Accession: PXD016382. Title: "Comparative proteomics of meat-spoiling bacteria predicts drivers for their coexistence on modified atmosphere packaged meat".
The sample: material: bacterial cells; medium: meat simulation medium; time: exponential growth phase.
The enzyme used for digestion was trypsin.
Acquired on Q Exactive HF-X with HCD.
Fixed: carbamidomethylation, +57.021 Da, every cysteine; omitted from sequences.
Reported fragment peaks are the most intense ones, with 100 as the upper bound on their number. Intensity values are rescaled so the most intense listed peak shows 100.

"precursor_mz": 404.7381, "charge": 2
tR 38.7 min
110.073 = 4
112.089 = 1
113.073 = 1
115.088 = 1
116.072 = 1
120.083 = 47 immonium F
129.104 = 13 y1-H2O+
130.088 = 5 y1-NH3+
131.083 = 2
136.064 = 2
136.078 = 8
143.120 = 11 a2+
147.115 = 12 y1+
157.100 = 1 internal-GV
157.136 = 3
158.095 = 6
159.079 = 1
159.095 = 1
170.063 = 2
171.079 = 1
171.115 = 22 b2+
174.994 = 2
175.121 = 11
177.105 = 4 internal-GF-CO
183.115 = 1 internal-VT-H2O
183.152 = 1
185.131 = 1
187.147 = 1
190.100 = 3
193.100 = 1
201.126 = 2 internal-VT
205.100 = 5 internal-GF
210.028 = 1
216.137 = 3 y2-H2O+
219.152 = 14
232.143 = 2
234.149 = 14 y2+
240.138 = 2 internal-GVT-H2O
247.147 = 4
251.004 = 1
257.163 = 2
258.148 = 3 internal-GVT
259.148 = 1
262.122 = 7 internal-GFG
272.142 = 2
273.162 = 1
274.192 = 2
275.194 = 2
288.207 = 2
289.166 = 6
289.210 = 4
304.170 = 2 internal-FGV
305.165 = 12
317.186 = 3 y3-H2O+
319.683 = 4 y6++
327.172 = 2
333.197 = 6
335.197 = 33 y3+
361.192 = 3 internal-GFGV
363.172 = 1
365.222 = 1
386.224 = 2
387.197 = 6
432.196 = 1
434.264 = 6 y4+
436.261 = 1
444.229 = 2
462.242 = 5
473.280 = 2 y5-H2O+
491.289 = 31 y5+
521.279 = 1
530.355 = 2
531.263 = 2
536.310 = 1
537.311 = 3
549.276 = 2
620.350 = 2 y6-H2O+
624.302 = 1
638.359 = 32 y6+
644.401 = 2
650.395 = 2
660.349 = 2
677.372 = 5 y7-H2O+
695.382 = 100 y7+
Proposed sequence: IGFGVTSK
Reliability: confident
Modified residues: none
Monoisotopic mass: 807.4491 Da
Mass error: +15.6 ppm
Bond coverage: 7 of 7
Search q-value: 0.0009
Species: Brochothrix thermosphacta
Residues whose order the peaks leave open: none
Probable second peptide in the scan: GTLTAFAK, 2+, precursor 404.74. Ions: 159.079 b2+, 365.222 y3+, 436.261 y4+, 537.311 y5+, 650.395 y6+